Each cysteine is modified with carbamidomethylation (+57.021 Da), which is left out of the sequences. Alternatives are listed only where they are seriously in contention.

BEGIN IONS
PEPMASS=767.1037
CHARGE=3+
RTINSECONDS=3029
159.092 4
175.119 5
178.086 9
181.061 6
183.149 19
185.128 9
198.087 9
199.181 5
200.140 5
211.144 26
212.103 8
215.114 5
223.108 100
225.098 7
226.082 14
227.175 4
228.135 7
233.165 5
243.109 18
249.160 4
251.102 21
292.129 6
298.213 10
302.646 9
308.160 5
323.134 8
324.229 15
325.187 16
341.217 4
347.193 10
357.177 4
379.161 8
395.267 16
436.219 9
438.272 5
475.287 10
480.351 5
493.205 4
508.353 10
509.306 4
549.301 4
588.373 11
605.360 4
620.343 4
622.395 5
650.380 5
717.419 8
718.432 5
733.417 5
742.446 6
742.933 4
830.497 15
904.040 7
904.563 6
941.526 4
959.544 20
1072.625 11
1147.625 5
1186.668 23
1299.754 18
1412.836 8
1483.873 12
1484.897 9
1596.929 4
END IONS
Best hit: SYQNPLIALLNIELELKAEK (prob. 99%)
Modifications: none
Calculated mass: 2298.2835 Da
Mass error: +2.5 ppm
Share of listed intensity explained: 75%
Bonds covered: 14 of 19
Source protein: T-complex protein 1 subunit eta (EmuJ_000576700, A0A068Y841)
Protein's organism: Echinococcus multilocularis
Measured neutral mass: 2298.289 Da
Residues the ladder does not order: S1-Y2, P5-I7, A18-K20
Peaks accounted for:
ion	m/z
a2	223.11
internal-PL	211.14
y10	1186.67
b2	251.10
y8	959.54
internal-PL-CO	183.15
internal-QN	243.11
y11	1299.75
internal-PLIA	395.27
internal-NPL	325.19
y7	830.50
internal-PLI	324.23
y13	1483.87
y5	588.37
y9	1072.63
internal-PLIAL	508.35
y3	347.19
y4	475.29
internal-LIA	298.21
internal-IA	185.13
y12	1412.84
internal-NP	212.10
y6	717.42
b3	379.16
internal-LN	228.14
y13^2	742.45
internal-YQ	292.13
internal-QN-CO	215.11
internal-KA	200.14
internal-LI-CO	199.18
y11^2	650.38
internal-NPLI	438.27
internal-LLN	341.22
internal-LI	227.18
internal-NIE	357.18
y8-H2O	941.53
b4	493.21

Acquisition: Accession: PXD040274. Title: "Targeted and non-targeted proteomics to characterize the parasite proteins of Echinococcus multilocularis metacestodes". Species of origin: Echinococcus multilocularis. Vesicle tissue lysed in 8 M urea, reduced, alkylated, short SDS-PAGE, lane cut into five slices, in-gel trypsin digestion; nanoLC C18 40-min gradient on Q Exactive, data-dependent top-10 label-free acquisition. Digestion of the proteins employed trypsin. Frag. method: HCD.